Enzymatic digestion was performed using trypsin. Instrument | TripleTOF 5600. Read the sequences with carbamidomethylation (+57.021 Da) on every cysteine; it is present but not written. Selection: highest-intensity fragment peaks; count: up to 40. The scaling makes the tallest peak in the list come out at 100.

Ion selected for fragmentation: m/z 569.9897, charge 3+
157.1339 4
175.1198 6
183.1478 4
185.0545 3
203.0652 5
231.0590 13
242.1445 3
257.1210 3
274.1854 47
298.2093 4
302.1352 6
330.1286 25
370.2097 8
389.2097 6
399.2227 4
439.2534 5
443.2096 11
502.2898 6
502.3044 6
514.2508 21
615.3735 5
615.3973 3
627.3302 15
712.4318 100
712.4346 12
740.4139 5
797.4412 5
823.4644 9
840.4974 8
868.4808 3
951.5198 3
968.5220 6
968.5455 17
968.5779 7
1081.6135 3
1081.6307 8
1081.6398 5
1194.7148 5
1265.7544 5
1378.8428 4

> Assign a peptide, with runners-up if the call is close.
DDVLAILGAQPLIDVR, probability 99%

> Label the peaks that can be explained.
175.1198 y1, 203.0652 a2, 231.0590 b2, 242.1445 LGA internal, 257.1210 GAQ internal, 274.1854 y2, 298.2093 LAI internal, 302.1352 a3, 330.1286 b3, 370.2097 LGAQ internal, 389.2097 y3, 399.2227 DVLA internal, 439.2534 PLID internal, 443.2096 b4, 502.3044 y4, 514.2508 b5, 615.3735 y5, 627.3302 b6, 712.4318 a7, 712.4346 y6, 740.4139 b7, 797.4412 b8, 823.4644 y7-NH3, 840.4974 y7, 868.4808 b9, 951.5198 y9-NH3, 968.5455 y9, 1081.6398 y10, 1194.7148 y11, 1265.7544 y12, 1378.8428 y13